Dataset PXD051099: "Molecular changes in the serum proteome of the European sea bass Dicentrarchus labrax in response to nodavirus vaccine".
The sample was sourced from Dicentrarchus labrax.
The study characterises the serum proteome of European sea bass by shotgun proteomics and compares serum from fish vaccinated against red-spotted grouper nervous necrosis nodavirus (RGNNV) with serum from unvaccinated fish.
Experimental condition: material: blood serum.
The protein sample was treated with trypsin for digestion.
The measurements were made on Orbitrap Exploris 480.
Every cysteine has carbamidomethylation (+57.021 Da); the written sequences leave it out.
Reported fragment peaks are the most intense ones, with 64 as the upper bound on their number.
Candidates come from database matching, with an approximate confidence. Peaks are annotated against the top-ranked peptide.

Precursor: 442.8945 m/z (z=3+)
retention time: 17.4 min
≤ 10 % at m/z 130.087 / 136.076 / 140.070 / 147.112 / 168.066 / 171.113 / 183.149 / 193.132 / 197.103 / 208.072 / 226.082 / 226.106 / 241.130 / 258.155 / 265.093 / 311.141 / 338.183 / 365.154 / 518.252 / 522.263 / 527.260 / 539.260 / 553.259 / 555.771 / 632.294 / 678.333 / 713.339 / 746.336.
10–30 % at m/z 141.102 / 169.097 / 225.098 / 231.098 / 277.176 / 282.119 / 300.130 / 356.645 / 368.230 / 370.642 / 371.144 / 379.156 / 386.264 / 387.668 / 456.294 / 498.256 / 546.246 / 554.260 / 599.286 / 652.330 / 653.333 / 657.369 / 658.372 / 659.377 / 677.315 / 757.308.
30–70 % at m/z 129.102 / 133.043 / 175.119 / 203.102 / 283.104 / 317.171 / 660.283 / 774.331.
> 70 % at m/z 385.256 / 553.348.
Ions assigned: 385.256: y3+, 553.348: y5+, 175.119: y1+, 774.331: b6+, 133.043: imm(C(cam)), 660.283: b5+, 456.294: y4+, 277.176: y5++, 379.156: b6-NH3++, 546.246: b4+, 387.668: b6++, 757.308: b6-NH3+, 368.230: y3-NH3+, 258.155: b2+, 241.130: b2-NH3+, 746.336: a6+, 632.294: a5+, 193.132: y3++, 518.252: a4+
Peptide candidates:
1. TRQCNNPAPLR (99%)
Chemical formula: C53H91N21O17S | Intensity explained: 44% | Cleavages seen: 7 of 10 | Protein's organism: Dicentrarchus labrax